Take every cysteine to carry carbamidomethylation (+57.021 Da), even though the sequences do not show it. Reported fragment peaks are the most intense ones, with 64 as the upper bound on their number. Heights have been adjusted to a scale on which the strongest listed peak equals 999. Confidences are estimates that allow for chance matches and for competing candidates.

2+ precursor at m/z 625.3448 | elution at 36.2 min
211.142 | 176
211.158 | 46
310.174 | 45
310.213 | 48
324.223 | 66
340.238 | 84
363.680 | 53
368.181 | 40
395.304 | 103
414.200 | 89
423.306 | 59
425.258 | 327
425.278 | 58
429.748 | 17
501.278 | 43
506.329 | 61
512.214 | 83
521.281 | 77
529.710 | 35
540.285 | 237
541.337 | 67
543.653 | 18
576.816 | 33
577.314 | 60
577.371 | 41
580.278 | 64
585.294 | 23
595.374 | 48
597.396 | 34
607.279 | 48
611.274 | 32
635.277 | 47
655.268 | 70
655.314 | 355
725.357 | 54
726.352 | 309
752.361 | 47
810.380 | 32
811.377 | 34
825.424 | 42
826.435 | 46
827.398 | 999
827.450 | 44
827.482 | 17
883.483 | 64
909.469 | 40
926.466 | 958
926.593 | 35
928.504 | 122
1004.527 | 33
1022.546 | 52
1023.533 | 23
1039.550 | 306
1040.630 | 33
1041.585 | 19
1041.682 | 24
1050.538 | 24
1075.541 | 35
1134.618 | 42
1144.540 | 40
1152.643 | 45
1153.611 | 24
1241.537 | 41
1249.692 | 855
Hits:
1. PLIVTADDHLR, probability 99%
Modified residues: none
Elemental formula: C55H92N16O17
Monoisotopic mass: 1248.6826 Da
Share of listed intensity explained: 60%
Backbone bonds with an ion: 8 of 10
Protein match: Succinate--CoA ligase [ADP-forming] subunit beta (sucC, B8GYZ1)
Location: 210-220
Measured neutral mass: 1248.675 Da
Order not fixed by the main ion series: H9-R11
Matched peaks: 425.258: y3 | 540.285: y4 | 655.314: y5 | 726.352: y6 | 363.680: y6²⁺ | 827.398: y7 | 414.200: y7²⁺ | 926.466: y8 | 1039.550: y9 | 1152.643: y10 | 576.816: y10²⁺ | 211.142: b2 | 324.223: b3 | 595.374: b6 | 825.424: b8 | 810.380: y7-NH3 | 1022.546: y9-NH3 | 1134.618: y10-H2O | 506.329: b5-H2O | 577.371: b6-H2O

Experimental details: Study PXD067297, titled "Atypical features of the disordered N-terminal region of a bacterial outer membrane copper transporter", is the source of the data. The sample originates from Caulobacter vibrioides NA1000. Sample conditions: strain: NA1000; medium: PYE. Digestion enzyme: trypsin. Mass spectrometer: timsTOF Pro.